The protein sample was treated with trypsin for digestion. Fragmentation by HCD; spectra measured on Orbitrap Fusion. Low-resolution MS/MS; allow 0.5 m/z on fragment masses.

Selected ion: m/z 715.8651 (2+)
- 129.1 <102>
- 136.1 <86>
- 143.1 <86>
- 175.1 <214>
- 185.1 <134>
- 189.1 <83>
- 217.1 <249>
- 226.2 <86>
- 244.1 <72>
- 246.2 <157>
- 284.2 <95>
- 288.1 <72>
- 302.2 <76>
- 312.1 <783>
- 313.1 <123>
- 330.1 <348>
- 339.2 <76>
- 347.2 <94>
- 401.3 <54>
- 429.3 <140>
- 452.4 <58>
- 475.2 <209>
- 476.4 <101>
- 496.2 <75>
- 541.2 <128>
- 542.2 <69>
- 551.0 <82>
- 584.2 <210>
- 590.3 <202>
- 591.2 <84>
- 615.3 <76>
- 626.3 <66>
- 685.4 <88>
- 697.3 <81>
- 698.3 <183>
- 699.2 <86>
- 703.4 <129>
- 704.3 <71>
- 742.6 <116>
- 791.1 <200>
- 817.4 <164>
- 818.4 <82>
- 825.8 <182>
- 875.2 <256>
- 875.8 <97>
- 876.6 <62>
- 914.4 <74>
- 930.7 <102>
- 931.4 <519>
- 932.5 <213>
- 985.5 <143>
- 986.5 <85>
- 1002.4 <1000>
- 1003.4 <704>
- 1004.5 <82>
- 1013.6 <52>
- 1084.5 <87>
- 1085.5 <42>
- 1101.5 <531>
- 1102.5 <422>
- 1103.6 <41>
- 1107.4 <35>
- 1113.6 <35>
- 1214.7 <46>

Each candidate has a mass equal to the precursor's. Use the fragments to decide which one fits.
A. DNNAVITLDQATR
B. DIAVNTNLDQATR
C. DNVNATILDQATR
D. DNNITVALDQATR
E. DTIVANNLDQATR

Candidate E. The b and y ions that match come to 6 for A, 7 for B, 8 for C, 6 for D and 15 for E.

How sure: secure
Interpreted peaks:
175.1: y1
189.1: a2
217.1: b2
302.2: a3
312.1: b3-H2O
330.1: b3
347.2: y3
401.3: a4
429.3: b4
475.2: y4
590.3: y5
591.2: y5 iso1
685.4: y6-H2O
703.4: y6
704.3: y6 iso1
817.4: y7
818.4: y7 iso1
914.4: y8-NH3
931.4: y8
932.5: y8 iso1
985.5: y9-NH3
986.5: y9-NH3 iso1
1002.4: y9
1003.4: y9 iso1
1084.5: b10
1085.5: b10 iso1
1101.5: y10
1102.5: y10 iso1
1214.7: y11